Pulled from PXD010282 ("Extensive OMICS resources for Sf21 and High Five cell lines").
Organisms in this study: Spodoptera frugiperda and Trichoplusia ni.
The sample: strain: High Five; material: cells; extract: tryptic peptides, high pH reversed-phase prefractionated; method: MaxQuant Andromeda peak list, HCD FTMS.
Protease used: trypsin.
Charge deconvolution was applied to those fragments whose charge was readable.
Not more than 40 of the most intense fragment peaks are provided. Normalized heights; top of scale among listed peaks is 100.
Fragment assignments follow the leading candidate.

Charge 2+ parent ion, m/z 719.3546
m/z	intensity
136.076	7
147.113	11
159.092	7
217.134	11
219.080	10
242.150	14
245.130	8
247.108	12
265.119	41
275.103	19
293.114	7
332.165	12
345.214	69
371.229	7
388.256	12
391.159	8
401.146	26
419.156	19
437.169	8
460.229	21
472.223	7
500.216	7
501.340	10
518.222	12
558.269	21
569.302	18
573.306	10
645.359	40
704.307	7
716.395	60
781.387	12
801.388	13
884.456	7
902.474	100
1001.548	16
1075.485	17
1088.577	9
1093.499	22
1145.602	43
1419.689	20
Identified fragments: y1 147.113, y3 345.214, y6 645.359, y7 716.395, y8 902.474, y9 1001.548, y10 1088.577, y11 1145.602, y11++ 573.306, b2 293.114, b4 437.169, b10 1093.499, y8-H2O 884.456, b2-H2O 275.103, b4-H2O 419.156, b5-H2O 518.222, b6-H2O 704.307, b10-H2O 1075.485, a2 265.119, Y immonium 136.076, W immonium 159.092
Top hit: EYGSVWAGKDPTK - 0.99
Elemental formula: C65H96N16O21 | Monoisotopic mass: 1436.6936 Da | Precursor error: +0.7 ppm | Intensity explained: 68% | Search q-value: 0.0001 | Protein: Staphylococcal nuclease domain-containing protein 1 (LOC113498757, A0A7E5W287) | Position in protein: 97-109 | Protein's organism: Trichoplusia ni | Observed mass: 1436.695 Da